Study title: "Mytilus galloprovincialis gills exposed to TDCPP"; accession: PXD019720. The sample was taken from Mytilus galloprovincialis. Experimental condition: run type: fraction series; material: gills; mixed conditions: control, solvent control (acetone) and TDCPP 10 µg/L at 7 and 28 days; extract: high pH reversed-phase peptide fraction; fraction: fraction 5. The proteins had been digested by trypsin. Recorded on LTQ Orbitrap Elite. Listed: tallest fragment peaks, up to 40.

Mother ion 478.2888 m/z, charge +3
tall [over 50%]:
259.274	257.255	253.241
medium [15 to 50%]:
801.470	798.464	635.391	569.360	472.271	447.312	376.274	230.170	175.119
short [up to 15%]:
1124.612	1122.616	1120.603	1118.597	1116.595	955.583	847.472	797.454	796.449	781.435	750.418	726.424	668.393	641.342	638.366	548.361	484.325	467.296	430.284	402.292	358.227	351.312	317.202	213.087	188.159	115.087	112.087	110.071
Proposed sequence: [TMT6plex]-SIRPDSTAK[TMT6plex]
Match probability: 99%
Other contenders: nothing close
PTMs: a TMT 6/10/11-plex tag on the N-terminus and a TMT 6/10/11-plex tag on K9; Elemental formula: C56[13C]8H111N15[15N]2O19; Theoretical neutral mass: 1431.8451 Da; Precursor mass error: -0.4 ppm; Matched intensity: 31%; Cleavages seen: 8 of 8; Source protein: Uncharacterized protein (MGAL_10B074474, A0A8B6GHY4); Location: 319-327; Measured neutral mass: 1431.845 Da; Stretches of unproven order: none
Fragment annotation: imm. R-NH3 (112.09) | whole tag (230.17) | b1 (317.20) | y1 (376.27) | a2 (402.29) | b2 (430.28) | y2 (447.31) | y3 (548.36) | b3-NH3 (569.36) | y4 (635.39) | y5 (750.42) | b5-NH3 (781.44) | b5 (798.46) | y6 (847.47)